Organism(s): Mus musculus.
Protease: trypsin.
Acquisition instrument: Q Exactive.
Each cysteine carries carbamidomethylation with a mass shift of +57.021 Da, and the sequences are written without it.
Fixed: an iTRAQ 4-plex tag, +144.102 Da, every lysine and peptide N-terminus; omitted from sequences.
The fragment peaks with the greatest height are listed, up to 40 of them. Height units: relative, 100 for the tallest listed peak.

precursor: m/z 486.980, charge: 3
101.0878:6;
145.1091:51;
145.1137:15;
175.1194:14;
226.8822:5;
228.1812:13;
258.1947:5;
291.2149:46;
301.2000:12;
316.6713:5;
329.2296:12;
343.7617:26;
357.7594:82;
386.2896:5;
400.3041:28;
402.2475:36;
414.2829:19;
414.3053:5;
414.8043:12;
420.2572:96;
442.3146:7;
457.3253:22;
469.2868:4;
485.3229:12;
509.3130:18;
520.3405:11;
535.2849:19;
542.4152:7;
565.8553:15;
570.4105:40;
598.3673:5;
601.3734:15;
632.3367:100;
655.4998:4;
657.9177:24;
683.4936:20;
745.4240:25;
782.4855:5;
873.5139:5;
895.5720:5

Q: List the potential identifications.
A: LAIKLPDEK (confident, 99%)

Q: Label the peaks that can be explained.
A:
whole tag	145.1091
b1	258.1947
y1	291.2149
y4^2	316.6713
b2	329.2296
b4^2	357.7594
internal-IK	386.2896
y2-H2O	402.2475
b5^2	414.3053
y2	420.2572
b3	442.3146
internal-AIK	457.3253
y6^2	509.3130
b7^2	520.3405
y3	535.2849
y7^2	565.8553
internal-AIKL	570.4105
internal-KLPD	598.3673
y8^2	601.3734
y4	632.3367
y5	745.4240

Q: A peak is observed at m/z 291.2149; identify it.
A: The ion y1 gives the peak at m/z 291.2149; it corresponds to the last residue (K), charge 1+.

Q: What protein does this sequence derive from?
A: ATP-dependent 6-phosphofructokinase, platelet type (Pfkp, Q9WUA3), residues 396 to 404.

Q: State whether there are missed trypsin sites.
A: Yes; the enzyme missed 1, after K4.

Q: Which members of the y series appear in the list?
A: y1, y2, y3, y4, y5, y6, y7 and y8.